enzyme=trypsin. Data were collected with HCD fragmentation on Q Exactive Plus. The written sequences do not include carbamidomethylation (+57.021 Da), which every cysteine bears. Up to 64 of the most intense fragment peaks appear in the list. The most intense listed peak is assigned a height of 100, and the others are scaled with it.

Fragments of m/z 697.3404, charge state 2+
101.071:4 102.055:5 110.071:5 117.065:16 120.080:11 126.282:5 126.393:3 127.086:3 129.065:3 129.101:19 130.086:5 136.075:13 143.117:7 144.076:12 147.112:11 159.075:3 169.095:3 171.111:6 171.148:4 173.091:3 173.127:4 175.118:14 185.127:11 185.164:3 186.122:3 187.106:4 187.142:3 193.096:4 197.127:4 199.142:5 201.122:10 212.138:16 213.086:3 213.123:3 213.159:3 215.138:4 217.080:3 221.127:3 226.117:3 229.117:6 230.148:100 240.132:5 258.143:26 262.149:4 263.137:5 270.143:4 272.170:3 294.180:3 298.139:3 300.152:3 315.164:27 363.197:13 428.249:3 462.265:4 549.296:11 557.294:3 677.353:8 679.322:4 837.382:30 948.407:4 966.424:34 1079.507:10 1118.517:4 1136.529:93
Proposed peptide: AVSGLEMSQNAMR - 0.90
Modifications: none
Formula: C55H96N18O20S2
Precursor mass error: +12.4 ppm
Bonds covered: 6 of 12
Peptide ends: one end was not made by the enzyme
Labelled peaks: 101.071 immonium Q, 102.055 immonium E, 143.117 a2, 169.095 int VS-H2O, 171.111 b2, 175.118 y1, 187.106 int VS, 230.148 a3, 240.132 b3-H2O, 258.143 b3, 315.164 b4, 428.249 b5, 557.294 b6, 837.382 y7, 948.407 y8-H2O, 966.424 y8, 1079.507 y9, 1118.517 y10-H2O, 1136.529 y10